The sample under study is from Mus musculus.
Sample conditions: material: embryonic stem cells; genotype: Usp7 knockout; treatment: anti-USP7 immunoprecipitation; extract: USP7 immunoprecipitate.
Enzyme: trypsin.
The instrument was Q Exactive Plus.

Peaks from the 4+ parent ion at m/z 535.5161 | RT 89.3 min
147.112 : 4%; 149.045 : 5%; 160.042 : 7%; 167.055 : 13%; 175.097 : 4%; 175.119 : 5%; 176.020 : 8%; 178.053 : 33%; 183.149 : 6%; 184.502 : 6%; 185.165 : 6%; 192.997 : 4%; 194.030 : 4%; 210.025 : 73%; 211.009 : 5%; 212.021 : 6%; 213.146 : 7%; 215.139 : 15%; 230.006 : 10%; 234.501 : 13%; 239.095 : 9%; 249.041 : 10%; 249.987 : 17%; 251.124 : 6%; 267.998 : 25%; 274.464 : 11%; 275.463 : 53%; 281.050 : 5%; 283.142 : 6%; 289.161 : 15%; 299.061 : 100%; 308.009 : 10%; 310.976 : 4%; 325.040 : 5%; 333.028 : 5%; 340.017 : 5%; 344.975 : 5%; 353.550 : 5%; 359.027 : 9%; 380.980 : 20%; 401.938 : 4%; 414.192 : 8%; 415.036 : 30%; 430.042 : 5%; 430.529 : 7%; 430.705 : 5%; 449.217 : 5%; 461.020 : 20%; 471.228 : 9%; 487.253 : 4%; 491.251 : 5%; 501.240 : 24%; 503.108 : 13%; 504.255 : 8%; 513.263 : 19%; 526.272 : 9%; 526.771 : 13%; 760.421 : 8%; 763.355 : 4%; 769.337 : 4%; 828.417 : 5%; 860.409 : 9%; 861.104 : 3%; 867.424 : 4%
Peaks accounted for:
501.24,y(4)
289.16,y(2)
215.14,a(2)
251.12,y(4)²⁺
175.12,y(1)
828.42,y(7)
867.42,y(15)²⁺
Best hit: LEYGDNAEKYKDLVPDNR (confidence 0.90)
Formula: C93H143N25O33
Monoisotopic mass: 2138.0280 Da
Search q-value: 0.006
Source protein: RNA transcription, translation and transport factor protein (RTRAF, Q9CQE8)
Protein's organism: Mus musculus
Measured neutral mass: 2138.035 Da